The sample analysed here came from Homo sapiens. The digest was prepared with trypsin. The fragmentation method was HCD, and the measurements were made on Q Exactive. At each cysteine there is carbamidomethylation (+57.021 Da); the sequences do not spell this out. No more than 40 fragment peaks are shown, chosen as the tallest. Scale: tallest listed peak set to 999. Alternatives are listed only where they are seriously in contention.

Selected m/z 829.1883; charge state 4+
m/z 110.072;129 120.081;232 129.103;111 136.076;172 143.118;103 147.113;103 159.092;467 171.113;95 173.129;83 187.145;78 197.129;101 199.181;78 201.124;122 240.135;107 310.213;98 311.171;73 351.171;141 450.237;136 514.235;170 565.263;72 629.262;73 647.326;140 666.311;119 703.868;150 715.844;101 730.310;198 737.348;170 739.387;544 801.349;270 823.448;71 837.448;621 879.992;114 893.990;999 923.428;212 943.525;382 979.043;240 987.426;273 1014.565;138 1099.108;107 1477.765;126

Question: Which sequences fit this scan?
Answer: IIQM[+15.9949]LQHFEHLAPVLVAAVSLWATDYGM[+15.9949]K - 99%

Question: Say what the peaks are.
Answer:
| m/z | ion |
|---|---|
| 147.113 | y1 |
| 351.171 | y3 |
| 514.235 | y4 |
| 629.262 | y5 |
| 730.310 | y6 |
| 801.349 | y7 |
| 987.426 | y8 |
| 647.326 | b10(2+) |
| 703.868 | b11(2+) |
| 1477.765 | b12 |
| 739.387 | b12(2+) |
| 837.448 | b14(2+) |
| 893.990 | b15(2+) |
| 943.525 | b16(2+) |
| 979.043 | b17(2+) |
| 1014.565 | b18(2+) |
| 129.103 | y1-18 |
| 450.237 | y4-64 |
| 565.263 | y5-64 |
| 666.311 | y6-64 |
| 737.348 | y7-64 |
| 923.428 | y8-64 |
| 1099.108 | b20-17(2+) |
| 199.181 | a2 |
| 143.118 | internal VA-28 |
| 171.113 | internal VA |
| 173.129 | internal SL-28 |
| 197.129 | internal PV |
| 201.124 | internal SL |
| 310.213 | internal PVL |
| 110.072 | immonium H |
| 120.081 | immonium F |
| 136.076 | immonium Y |
| 159.092 | immonium W |

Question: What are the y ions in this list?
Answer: y1, y3, y4, y5, y6, y7 and y8.

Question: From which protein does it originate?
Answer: Condensin complex subunit 1 (NCAPD2, Q15021), residues 244 to 272.

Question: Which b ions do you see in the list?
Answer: b10, b11, b12, b14, b15, b16, b17 and b18.

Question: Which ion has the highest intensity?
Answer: At m/z 893.990 the ion is b15(2+), which denotes the first 15 residues (IIQMLQHFEHLAPVL), charge 2+.